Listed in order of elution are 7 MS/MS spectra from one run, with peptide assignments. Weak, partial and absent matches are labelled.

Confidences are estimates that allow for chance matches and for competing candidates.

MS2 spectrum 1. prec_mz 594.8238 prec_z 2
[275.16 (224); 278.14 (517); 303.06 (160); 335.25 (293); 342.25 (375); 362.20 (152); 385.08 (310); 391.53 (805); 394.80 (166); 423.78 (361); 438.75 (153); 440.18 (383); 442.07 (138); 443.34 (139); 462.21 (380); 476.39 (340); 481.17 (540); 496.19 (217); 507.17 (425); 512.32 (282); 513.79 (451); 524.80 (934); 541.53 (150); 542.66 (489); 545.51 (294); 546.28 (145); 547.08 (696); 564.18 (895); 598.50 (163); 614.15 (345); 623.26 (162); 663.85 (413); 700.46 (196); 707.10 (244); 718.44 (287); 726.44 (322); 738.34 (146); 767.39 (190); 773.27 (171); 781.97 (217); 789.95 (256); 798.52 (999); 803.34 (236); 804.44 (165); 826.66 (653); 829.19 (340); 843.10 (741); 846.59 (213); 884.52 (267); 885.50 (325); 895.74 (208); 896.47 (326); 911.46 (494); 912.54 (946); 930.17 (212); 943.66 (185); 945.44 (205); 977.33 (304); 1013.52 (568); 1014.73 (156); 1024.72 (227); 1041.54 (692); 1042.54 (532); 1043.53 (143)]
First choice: NLDRDIALMK, 0.99
Modified residues: none; Protein: Prothrombin (F2, P00734)
Interpreted peaks:
y2 278.14
y7^2 423.78
y4 462.21
y8^2 or b4-H2O 481.17
b7 798.52
y7 846.59
b8 911.46

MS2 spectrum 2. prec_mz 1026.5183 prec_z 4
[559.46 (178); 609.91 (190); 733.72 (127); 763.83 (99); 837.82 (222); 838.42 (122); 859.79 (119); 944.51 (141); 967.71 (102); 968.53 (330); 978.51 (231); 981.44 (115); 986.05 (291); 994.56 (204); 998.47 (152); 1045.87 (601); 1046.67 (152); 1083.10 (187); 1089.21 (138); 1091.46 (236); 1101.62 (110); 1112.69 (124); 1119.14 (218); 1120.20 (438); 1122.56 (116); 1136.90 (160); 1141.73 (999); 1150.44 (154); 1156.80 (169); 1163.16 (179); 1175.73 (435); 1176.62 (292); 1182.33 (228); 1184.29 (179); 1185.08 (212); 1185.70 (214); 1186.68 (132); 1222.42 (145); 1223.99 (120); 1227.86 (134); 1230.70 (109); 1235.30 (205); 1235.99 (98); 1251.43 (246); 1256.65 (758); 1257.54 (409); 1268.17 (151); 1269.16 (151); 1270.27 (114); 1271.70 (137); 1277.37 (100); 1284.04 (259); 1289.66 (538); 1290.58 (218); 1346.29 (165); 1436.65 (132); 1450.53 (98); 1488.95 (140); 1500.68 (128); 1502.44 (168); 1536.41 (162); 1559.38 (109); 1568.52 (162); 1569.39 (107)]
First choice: VHVSEEGTEPEAM[+15.9949]LQVLGPKPALPAGTEDTAKEDAANRK selected as M+1, 0.70 / VHVSEEGTEPEAM[+15.9949]LQVLGPKPALPAGTEDTAKEDAAN[+0.9840]RK, 0.05
Interpreted peaks, taking the likeliest candidate:
y5 559.46
y11^2 609.91
b9 968.53
y30^3 1045.87
y22^2 1119.14
y33^3 1141.73
y23^2 1175.73
y36^3 1256.65
y25^2 or y37^3 1289.66
b29^2 1500.68

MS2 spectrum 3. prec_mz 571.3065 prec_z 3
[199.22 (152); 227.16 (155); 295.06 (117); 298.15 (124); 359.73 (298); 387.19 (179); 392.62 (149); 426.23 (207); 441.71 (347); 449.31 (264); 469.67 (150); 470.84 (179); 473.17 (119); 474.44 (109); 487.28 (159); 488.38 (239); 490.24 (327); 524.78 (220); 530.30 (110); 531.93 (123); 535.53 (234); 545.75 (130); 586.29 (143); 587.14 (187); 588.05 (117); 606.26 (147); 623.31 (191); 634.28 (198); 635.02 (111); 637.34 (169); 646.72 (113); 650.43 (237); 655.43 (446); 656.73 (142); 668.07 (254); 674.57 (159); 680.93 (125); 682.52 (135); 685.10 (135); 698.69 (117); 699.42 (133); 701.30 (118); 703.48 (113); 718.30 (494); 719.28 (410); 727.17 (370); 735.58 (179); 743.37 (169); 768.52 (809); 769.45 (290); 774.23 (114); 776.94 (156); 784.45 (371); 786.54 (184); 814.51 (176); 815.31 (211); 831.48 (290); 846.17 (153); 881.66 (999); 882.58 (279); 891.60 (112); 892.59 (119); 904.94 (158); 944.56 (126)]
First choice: [+27.9949]-C[+57.0215]KSSNLIILEEHLK, 0.80
Interpreted peaks:
y3^2 199.22
b6^2 359.73
b3-NH3 387.19
y7^2 441.71
b8^2 or b4-H2O 473.17
y5 655.43
y12^2 698.69
b6 718.30
b12^2 727.17
y6 768.52
y6 isotope 769.45
b7 831.48
y7 881.66
y7 isotope 882.58
b8 944.56

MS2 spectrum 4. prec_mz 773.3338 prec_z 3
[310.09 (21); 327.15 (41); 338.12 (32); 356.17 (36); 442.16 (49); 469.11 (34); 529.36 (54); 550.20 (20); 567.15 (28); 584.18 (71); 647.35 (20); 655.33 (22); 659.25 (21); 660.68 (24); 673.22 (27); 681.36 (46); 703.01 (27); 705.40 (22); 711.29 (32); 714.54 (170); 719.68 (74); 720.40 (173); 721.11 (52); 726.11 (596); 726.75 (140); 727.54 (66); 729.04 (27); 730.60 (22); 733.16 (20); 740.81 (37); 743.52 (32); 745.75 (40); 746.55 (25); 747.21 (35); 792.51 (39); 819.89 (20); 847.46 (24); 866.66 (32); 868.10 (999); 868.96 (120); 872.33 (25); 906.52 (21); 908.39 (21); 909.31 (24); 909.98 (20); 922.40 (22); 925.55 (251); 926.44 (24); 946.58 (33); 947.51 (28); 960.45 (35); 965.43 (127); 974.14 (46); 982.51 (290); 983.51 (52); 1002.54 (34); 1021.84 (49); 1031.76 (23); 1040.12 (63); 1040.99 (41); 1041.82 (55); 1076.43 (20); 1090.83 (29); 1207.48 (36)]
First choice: [+27.9949]-NPDNDPQGPWC[+57.0215]YTTDPEKR, 0.35
Interpreted peaks:
a3 327.15
b3-NH3 338.12
b4 469.11
y4 529.36
b5 584.18
b6 681.36
y18-H2O^3 or y18-NH3^3 720.40
y18^3 726.11
y11^2 726.75
y14^2 868.10
y15^2 925.55
y16^2 982.51
y17^2 1040.12

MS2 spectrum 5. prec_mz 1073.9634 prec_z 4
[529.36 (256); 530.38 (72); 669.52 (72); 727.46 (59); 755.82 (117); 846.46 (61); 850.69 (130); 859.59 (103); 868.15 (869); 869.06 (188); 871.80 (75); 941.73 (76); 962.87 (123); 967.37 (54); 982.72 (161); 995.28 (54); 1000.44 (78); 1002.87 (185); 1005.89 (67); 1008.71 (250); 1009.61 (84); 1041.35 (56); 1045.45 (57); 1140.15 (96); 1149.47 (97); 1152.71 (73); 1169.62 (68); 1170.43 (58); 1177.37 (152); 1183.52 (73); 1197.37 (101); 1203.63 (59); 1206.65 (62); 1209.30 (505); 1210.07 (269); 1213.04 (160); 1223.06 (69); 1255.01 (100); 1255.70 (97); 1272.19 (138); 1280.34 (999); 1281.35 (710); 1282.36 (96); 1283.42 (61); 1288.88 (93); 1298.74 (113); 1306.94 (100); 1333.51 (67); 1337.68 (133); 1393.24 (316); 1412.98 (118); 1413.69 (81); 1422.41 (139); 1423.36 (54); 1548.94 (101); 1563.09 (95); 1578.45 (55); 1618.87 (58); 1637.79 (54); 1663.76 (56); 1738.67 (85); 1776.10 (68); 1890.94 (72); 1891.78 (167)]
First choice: [+27.9949]-FSPATHPSEGLEENYC[+57.0215]RNPDNDPQGPWC[+57.0215]YTTDPEKR, 0.25 / FS[+27.9949]PATHPSEGLEENYC[+57.0215]RNPDNDPQGPWC[+57.0215]YTTDPEKR, 0.10
Interpreted peaks, taking the likeliest candidate:
y4 529.36
y4 isotope 530.38
b6 669.52
y6-H2O 727.46
y7 846.46
y14^2 868.15
y16^2 or b9 982.72
b17^2 1002.87
b11 1152.71
y9 1169.62
y9 isotope 1170.43
y30^3 1209.30
y31^3 1255.01
b32^3 1255.70
b22^2 1280.34
y10-H2O 1337.68
b27^2 1563.09
y26-H2O^2 1618.87
y13 1637.79

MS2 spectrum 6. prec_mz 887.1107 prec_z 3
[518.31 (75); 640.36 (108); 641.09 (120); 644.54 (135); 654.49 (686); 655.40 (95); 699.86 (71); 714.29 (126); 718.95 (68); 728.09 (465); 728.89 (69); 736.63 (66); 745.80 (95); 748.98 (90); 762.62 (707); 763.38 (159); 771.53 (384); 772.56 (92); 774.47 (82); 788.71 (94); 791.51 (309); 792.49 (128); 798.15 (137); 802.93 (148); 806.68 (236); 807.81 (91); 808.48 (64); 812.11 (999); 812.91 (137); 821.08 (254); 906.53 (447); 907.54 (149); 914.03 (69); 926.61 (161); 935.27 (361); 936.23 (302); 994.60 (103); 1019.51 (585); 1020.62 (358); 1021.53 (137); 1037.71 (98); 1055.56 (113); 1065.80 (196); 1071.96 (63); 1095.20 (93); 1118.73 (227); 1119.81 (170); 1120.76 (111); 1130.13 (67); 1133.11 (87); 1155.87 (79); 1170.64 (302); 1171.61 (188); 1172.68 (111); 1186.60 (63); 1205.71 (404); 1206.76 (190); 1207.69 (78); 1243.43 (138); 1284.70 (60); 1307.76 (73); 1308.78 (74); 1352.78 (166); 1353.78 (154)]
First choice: [+27.9949]-TILDDLRAEDHFSVIDFNQNIR, 0.70 / T[+27.9949]ILDDLRAEDHFSVIDFNQNIR, 0.05
Interpreted peaks, taking the likeliest candidate:
y5 644.54
b11^2 654.49
b12-H2O^2 718.95
b12^2 728.09
y12-H2O^2 736.63
y12^2 745.80
b13-H2O^2 762.62
b13^2 771.53
y6-NH3 774.47
y6 791.51
y6 isotope 792.49
y13^2 802.93
y20^3 806.68
b14-H2O^2 812.11
b14^2 821.08
y7 906.53
y7 isotope 907.54
b8 926.61
b16^2 935.27
y8 1019.51
y8 isotope 1020.62
y17^2 1037.71
b9 1055.56
b18^2 1065.80
y18^2 1095.20
y9 1118.73
y9 isotope 1119.81
b10 1170.64
b10 isotope 1171.61
b20^2 1186.60
y10 1205.71
y10 isotope 1206.76
b21^2 1243.43
b11 1307.76
b11 isotope 1308.78
y11 1352.78
y11 isotope 1353.78

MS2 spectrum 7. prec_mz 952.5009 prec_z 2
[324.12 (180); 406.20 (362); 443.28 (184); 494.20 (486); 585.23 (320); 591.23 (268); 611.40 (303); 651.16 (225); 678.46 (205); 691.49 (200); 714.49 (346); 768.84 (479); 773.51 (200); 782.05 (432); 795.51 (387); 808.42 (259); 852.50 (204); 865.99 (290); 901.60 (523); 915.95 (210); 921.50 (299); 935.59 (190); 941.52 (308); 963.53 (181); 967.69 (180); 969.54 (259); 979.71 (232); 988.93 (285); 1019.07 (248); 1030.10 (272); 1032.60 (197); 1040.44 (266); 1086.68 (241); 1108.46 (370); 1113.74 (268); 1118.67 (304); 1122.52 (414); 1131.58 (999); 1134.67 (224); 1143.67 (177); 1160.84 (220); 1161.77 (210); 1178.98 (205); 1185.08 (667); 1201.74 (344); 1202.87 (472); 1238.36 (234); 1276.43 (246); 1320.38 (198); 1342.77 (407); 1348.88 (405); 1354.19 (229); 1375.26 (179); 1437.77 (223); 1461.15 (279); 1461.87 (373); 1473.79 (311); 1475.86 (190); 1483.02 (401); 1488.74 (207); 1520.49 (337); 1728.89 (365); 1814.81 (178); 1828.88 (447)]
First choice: [+27.9949]-VTLTC[+57.0215]VAPLSGVDFQLR, 0.80
Interpreted peaks:
b3-H2O 324.12
b4 443.28
b5-H2O 585.23
y5 678.46
b7 773.51
y14^2 782.05
b8-H2O 852.50
y8 921.50
y10-H2O 1113.74
y10 1131.58
y11 1202.87
y13 1461.87
b14 1488.74

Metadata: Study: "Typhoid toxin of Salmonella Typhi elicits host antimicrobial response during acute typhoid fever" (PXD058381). The biological source of the sample is Homo sapiens. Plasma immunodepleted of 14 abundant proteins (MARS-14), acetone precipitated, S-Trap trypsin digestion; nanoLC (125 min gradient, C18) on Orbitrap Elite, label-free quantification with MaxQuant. The sample: material: blood plasma, immunodepleted of 14 abundant proteins. The digestion used trypsin. Fragmentation was carried out by CID, with LTQ Orbitrap Elite as the instrument. Fragment m/z values are accurate only to about 0.5.